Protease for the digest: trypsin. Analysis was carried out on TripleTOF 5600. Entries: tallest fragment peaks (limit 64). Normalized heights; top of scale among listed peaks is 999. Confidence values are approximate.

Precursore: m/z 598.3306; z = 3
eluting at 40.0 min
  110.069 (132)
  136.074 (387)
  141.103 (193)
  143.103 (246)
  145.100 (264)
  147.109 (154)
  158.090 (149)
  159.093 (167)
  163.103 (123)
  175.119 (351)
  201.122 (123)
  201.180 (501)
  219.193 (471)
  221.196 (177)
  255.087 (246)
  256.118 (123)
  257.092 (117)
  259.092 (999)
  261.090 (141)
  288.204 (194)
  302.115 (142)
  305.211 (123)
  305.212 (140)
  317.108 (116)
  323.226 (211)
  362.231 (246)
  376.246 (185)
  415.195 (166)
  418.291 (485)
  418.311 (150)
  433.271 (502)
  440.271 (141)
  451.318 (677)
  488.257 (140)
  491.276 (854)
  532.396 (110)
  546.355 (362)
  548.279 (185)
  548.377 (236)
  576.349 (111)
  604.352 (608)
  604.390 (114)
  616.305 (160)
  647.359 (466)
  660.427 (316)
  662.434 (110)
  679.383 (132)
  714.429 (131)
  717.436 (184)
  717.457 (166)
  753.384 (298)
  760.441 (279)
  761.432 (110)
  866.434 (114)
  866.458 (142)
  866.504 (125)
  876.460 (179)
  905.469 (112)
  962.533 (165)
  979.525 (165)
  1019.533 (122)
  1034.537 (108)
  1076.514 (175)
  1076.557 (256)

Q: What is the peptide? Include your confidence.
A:
- (itraq8)-GELIGGSDIVMELR, probability 99%

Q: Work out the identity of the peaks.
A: y1-NH3 at 158.090 | y1 at 175.119 | y2 at 288.204 | whole tag at 305.212 | int(GGSD) at 317.108 | b1 at 362.231 | b2 at 491.276 | y4 at 548.279 | b3 at 604.352 | y5 at 647.359 | b4 at 717.436 | y6 at 760.441 | y9 at 1019.533 | y10 at 1076.557

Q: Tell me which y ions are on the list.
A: y1, y2, y4, y5, y6, y9 and y10.

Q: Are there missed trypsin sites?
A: None.